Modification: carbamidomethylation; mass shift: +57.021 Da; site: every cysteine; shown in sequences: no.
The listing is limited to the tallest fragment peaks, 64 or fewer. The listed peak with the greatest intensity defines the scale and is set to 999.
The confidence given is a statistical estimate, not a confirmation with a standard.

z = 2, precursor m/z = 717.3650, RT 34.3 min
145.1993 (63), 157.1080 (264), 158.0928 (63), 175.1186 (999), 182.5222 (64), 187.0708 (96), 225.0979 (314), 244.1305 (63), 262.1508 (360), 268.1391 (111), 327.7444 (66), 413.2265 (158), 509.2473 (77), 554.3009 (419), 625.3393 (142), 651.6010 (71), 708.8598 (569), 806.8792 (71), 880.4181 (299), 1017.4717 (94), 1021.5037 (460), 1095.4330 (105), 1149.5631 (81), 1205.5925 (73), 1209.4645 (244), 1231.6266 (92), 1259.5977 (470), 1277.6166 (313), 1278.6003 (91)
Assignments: y1-H2O 157.11, y1-NH3 158.09, y1 175.12, b2-NH3 268.14, b3 413.23, b9++ 509.25, y4 554.30, precursor-NH3++ 708.86, b8 880.42, b9 1017.47, y9 1021.50, y10 1149.56, b11 1259.60, y11 1277.62
Peptide candidates: {"RQQPGPSEHIER": "firm"}
Modified residues: none
Calculated monoisotopic mass: 1432.7171 Da
Precursor error: -1.2 ppm
Share of listed intensity explained: 70%
Bond coverage: 6 of 11
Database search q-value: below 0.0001
Source protein: Vasodilator-stimulated phosphoprotein (VASP, P50552)
Taxon: Homo sapiens
Neutral mass: 1432.715 Da
Residues the ladder does not order: P4-E8, I10-E11

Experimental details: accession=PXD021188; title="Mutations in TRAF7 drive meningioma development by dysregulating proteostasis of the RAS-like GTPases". The sample originates from Homo sapiens. Recorded for this sample: material: primary meningeal cells; extract: tryptic digest, total proteome. Proteins were proteolysed with trypsin. Mass spectrometer: Q Exactive HF.